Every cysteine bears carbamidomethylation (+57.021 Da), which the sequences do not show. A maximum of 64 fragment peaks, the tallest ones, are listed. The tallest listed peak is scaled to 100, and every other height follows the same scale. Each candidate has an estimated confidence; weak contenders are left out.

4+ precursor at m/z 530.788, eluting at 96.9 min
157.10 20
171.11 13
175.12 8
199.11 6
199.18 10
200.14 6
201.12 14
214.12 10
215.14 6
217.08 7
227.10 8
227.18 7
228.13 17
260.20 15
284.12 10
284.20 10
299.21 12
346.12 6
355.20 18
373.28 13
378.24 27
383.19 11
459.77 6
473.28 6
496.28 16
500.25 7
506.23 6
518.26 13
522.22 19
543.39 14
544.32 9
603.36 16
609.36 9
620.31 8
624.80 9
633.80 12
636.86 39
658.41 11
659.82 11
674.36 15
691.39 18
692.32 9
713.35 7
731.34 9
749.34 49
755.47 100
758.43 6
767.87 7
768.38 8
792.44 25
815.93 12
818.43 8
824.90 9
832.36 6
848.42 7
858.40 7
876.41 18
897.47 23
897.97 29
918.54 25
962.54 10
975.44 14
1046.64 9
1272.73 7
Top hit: VGGIYDKDPEKYPDAVLIK
Reliability: firm, 99%
Mods: none
Monoisotopic mass: 2119.1201 Da
Cleavages seen: 15 of 18
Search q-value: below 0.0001
Protein match: Uridylate kinase (pyrH, O66929)
Protein positions: 166-184
Precursor neutral mass: 2119.123 Da
Residues the ladder does not order: K7-D8, P9-E10, I18-K19
What each peak is:
260.20,y2
373.28,y3
543.39,y5
658.41,y6
755.47,y7
378.24,y7(2+)
918.54,y8
459.77,y8(2+)
1046.64,y9
1272.73,y11
636.86,y11(2+)
758.43,y13(2+)
815.93,y14(2+)
897.47,y15(2+)
674.36,y18(3+)
157.10,b2
214.12,b3
848.42,b8
824.90,b15(2+)
171.11,int. GI
199.11,int. PE-CO
199.18,int. LI-CO
227.10,int. PE
227.18,int. LI
228.13,int. GGI
284.12,int. PDA
284.20,int. AVL
355.20,int. PEK
383.19,int. PDAV
496.28,int. PDAVL
518.26,int. PEKY
522.22,int. YDKD
609.36,int. PDAVLI
897.97,y15(2+)+i

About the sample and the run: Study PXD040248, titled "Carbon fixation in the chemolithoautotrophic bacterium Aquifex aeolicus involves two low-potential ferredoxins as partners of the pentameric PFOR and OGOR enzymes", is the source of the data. Species: Aquifex aeolicus. Digested with trypsin. Instrument and fragmentation method: Q Exactive, HCD.